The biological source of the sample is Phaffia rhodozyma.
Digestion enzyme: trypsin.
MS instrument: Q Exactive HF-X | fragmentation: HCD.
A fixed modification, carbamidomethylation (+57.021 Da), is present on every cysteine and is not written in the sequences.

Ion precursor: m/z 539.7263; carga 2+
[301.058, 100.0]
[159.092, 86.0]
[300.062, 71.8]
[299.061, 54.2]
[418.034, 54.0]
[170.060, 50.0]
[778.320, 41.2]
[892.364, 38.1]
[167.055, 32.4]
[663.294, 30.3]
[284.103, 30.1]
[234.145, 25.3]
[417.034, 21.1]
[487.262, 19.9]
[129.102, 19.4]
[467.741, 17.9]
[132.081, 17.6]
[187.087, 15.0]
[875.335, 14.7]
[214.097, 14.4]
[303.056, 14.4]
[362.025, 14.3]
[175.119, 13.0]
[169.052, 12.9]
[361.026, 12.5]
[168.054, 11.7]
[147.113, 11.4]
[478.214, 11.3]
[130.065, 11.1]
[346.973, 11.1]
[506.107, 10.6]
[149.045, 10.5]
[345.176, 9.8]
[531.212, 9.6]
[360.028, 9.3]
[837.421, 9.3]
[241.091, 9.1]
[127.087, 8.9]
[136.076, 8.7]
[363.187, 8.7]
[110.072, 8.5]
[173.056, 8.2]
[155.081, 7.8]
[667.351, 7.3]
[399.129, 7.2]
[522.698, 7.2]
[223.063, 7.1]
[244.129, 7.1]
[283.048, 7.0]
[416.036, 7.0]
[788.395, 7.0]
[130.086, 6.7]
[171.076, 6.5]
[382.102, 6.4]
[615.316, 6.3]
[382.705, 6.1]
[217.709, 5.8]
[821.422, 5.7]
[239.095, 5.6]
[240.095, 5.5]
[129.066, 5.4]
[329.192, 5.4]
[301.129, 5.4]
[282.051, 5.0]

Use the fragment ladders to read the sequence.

With a charge of 2+, the precursor at m/z 539.7263 amounts to 1077.438 Da as a neutral molecule.

y series, C-terminal end first, starting from the mass of water plus a proton (19.018):
y1 147.113: +128.095 = K
y2 234.145: +87.032 = S
y3 363.187: +129.042 = E
y4 478.214: +115.027 = D
y6 663.294: +185.080 = possibly A + N, or G + Q (order not shown)
y7 778.320: +115.026 = D
y8 892.364: +114.044 = N
MH+ exceeds the last y ion by 186.08, corresponding to W

Partial sequence: WND<gap 185.080>DESK.

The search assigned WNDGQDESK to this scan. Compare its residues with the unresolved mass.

Gap 185.080 -> GQ (185.080)
Whole peptide: calculated 1077.436 Da, measured 1077.438.

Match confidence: confident, 99%
Ion assignments:
ion	m/z
y1+	147.113
y2+	234.145
y3+	363.187
y4+	478.214
y6+	663.294
y7+	778.320
y8+	892.364
b2+	301.129
y1-H2O+	129.102
y1-NH3+	130.086
y3-H2O+	345.176
y8-NH3+	875.335
b2-NH3+	284.103
b3-NH3+	399.129
p-NH3++	531.212
imm. W	159.092